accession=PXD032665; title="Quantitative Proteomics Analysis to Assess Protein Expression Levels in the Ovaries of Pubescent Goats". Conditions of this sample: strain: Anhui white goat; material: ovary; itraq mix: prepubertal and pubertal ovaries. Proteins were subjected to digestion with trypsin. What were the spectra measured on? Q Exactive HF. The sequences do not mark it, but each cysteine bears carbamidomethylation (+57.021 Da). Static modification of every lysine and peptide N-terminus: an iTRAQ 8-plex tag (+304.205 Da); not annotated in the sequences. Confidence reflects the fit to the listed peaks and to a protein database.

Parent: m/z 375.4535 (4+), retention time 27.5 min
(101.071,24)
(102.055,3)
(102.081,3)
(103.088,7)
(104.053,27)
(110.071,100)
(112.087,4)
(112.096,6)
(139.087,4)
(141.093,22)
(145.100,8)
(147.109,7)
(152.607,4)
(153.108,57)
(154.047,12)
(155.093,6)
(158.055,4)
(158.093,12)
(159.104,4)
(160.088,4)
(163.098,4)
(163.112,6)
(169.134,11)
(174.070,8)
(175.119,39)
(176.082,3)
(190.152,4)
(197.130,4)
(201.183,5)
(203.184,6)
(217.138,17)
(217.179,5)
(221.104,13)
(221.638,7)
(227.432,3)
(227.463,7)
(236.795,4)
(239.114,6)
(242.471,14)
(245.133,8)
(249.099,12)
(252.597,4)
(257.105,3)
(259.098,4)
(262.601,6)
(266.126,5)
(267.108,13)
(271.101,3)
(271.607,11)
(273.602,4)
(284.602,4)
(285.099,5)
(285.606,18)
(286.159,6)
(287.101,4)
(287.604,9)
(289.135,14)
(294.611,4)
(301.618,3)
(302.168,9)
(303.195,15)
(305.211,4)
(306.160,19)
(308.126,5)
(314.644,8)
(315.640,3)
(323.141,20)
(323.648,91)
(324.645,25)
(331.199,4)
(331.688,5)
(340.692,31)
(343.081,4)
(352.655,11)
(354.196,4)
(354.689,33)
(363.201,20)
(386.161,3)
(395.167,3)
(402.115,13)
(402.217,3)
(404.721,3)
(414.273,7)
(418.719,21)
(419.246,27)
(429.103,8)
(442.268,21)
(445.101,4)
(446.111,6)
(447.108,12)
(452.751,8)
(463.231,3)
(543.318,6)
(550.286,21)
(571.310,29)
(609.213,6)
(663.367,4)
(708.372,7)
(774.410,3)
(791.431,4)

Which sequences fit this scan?
#1 HEHQLMLMR, 0.99

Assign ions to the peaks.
{"110.07": "immonium H", "175.12": "y1", "354.69": "b3++", "571.31": "b2", "419.25": "y3", "104.05": "immonium M", "101.07": "immonium Q", "442.27": "b1", "418.72": "b4++", "550.29": "y4", "306.16": "y2", "289.14": "y2-NH3", "158.09": "y1-NH3", "221.64": "b1++", "414.27": "a1", "708.37": "b3", "286.16": "b2++", "543.32": "a2", "663.37": "y5", "112.09": "immonium R-NH3", "305.21": "intact tag", "236.80": "b3+++", "791.43": "y6", "102.06": "immonium E", "774.41": "y6-NH3", "402.22": "y3-NH3", "395.17": "internal-EHQ"}

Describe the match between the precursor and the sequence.
By calculation the m/z is 375.4536, which means an error of -0.2 ppm.